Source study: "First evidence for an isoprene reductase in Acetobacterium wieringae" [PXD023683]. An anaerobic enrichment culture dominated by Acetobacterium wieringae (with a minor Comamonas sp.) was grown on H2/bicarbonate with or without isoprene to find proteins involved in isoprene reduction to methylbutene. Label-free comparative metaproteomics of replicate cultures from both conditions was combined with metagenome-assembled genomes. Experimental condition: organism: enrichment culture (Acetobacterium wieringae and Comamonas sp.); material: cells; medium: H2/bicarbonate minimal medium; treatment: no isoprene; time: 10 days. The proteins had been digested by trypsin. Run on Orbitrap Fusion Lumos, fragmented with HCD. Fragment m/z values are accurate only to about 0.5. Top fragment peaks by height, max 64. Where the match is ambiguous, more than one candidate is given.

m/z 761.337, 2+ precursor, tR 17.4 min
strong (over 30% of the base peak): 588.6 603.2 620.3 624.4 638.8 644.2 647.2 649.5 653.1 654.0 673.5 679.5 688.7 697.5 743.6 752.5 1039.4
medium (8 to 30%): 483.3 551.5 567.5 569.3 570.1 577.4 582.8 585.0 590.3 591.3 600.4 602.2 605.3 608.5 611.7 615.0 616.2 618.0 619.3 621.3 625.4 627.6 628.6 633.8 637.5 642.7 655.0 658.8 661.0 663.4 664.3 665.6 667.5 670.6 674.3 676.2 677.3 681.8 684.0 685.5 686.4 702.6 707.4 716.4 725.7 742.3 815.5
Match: TDHEHSPDRNDAK
Est. probability: 0.98
Intensity explained: 18%
Cleavages seen: 5 of 12
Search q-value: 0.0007
Observed mass: 1520.659 Da
Peaks accounted for: {"483.3": "b4", "585.0": "y10²⁺", "602.2": "b5-H2O", "603.2": "y5", "620.3": "b5", "621.3": "b5 M+1", "707.4": "b6", "752.5": "precursor-H2O²⁺", "815.5": "y7", "1039.4": "y9"}